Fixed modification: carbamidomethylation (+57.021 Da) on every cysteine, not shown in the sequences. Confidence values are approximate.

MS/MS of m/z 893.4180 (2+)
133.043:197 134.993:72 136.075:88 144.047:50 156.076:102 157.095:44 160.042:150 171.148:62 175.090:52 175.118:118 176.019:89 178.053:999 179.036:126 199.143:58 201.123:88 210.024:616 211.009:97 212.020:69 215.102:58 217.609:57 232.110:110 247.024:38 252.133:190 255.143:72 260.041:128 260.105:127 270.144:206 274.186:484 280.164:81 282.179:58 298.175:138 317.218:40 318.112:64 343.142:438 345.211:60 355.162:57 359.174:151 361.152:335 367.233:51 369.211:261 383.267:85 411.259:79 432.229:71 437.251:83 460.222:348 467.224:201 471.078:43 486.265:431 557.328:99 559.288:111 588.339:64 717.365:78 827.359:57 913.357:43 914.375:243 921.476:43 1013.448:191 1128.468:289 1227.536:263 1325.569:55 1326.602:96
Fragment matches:
133.04	immonium C(cam)
175.12	y1
201.12	b2
274.19	y2
343.14	b3-H2O
359.17	int CVV
361.15	b3
432.23	a4
460.22	b4
486.27	y4
559.29	b5
914.38	y8
1013.45	y9
1128.47	y10
1227.54	y11
1326.60	y12
Rank 1: VTCVVVDVSE(-18.01)DDPDVR
Reliability: less likely
Could also be: VTCVVVDVSED(-18.01)DPDVR [less likely]; VTCVVVDVSEDD(-18.01)PDVR [less likely]
Too few site-determining ions to place the modification firmly.
Protein match: MAb 110 heavy chain (HC, A0A0F7QZE4) | Neutral mass: 1784.821 Da

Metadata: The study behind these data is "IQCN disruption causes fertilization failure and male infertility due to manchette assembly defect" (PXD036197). The sample material stems from Mus musculus. The study examines how loss of the IQ-motif protein IQCN causes sperm head defects and fertilization failure. Calmodulin was immunoprecipitated from testes of wild-type and Iqcn knockout mice (two per group) and co-precipitated proteins were quantified label-free by LC-MS to find calmodulin-binding proteins altered by IQCN loss. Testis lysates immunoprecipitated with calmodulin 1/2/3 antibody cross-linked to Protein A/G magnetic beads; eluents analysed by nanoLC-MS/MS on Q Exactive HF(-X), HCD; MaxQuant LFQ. Experimental condition: strain: C57BL/6J; material: testis; time: 8 weeks of age; extract: calmodulin immunoprecipitation eluate. Proteins were subjected to digestion with trypsin. These spectra were measured on Q Exactive HF. Fragment peaks have been charge-reduced to 1+ wherever their charge could be determined.